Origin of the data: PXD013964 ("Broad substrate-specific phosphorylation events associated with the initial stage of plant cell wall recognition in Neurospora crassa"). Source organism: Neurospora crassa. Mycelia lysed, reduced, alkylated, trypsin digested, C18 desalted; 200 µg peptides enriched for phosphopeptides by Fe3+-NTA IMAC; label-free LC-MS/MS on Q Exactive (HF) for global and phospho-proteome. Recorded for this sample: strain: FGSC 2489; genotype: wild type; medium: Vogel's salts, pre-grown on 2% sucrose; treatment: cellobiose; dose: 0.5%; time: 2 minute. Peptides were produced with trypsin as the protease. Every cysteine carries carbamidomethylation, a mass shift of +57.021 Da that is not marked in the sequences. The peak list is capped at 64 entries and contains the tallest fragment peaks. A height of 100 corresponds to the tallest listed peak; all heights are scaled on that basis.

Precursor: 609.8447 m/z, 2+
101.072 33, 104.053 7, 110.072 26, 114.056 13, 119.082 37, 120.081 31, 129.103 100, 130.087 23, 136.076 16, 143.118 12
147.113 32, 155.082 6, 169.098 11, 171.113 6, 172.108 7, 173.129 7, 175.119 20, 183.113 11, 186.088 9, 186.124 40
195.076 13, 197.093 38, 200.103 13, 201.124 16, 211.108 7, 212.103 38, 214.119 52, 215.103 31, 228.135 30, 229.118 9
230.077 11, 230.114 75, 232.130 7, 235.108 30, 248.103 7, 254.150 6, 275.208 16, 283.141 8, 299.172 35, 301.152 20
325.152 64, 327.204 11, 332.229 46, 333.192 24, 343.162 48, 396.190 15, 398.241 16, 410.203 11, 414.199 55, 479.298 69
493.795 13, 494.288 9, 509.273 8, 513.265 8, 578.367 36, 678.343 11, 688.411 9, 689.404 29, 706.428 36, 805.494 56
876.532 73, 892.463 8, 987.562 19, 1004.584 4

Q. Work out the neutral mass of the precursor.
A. With 1.00728 as the proton mass, (m/z − 1.00728) × 2 = 1217.675 Da.

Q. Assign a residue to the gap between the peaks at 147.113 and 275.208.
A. Observed difference: 128.095. Matching residue: lysine (K). Residue mass: 128.095.

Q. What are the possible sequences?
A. (ac)-ATQAVQVFGKK
Chance of being right: 0.99
Lower-ranked matches: none found

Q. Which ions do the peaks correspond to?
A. y1-H2O+ = 129.103 | internal-TQ = 230.114 | y8+ = 876.532 | y4+ = 479.298 | b3-H2O+ = 325.152 | y7+ = 805.494 | b4+ = 414.199 | b3+ = 343.162 | y3+ = 332.229 | internal-GK = 186.124 | internal-TQ-H2O = 212.103 | b2-H2O+ = 197.093 | y6+ = 706.428 | y5+ = 578.367 | internal-QAV = 299.172 | imm(Q) = 101.072 | y1+ = 147.113 | b2+ = 215.103 | imm(F) = 120.081 | internal-VQ = 228.135 | y6-NH3+ = 689.404 | internal-FGK = 333.192 | y1-NH3+ = 130.087 | internal-TQA = 301.152 | y9-NH3+ = 987.562 | internal-AVQV = 398.241 | y2+ = 275.208 | b4-H2O+ = 396.190 | internal-QA = 200.103 | b1+ = 114.056 | internal-AV-CO = 143.118 | internal-VQV = 327.204 | y9-NH3++ = 494.288 | b5+ = 513.265 | internal-TQA-H2O = 283.141 | internal-QA-CO = 172.108 | internal-AV = 171.113 | y9+ = 1004.584

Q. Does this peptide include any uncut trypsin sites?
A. 1 left uncut: after K10.

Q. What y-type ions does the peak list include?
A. y1, y2, y3, y4, y5, y6, y7, y8 and y9.

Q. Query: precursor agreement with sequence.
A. The calculated value is m/z 609.8457, and the resulting error is -1.6 ppm.

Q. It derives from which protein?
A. Small ribosomal subunit protein uS9 (rps-16, Q7SFJ9), residues 2 to 12.